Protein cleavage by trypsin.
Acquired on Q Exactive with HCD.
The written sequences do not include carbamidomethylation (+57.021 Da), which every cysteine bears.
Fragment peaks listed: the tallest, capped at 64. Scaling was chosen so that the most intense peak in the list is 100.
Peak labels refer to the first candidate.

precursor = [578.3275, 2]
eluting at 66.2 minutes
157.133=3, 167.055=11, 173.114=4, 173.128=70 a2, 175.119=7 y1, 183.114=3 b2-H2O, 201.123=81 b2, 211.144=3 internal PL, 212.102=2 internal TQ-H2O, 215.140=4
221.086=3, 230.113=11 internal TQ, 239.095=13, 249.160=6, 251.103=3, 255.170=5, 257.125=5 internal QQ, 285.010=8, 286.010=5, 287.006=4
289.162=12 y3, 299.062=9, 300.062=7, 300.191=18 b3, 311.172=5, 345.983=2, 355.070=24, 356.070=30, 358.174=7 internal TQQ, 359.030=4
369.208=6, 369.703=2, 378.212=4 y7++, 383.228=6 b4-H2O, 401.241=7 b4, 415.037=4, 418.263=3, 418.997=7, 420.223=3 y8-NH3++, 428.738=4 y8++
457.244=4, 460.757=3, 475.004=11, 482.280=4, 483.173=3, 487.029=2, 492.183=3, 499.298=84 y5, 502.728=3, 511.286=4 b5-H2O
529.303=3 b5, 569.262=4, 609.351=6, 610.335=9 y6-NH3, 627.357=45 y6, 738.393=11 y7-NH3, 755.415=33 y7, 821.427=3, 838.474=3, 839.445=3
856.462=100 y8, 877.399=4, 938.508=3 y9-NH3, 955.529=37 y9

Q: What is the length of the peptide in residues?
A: Its length is 11 residues.

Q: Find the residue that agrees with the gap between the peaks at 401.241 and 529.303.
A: Peak-to-peak difference 128.062; matches glutamine (Q), residue mass 128.059.

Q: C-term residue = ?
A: R (arginine).

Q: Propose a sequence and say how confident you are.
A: SLVTQQPLGGR (99%)

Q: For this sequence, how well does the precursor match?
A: The calculated m/z equals 578.3277; accordingly, the error equals -0.3 ppm.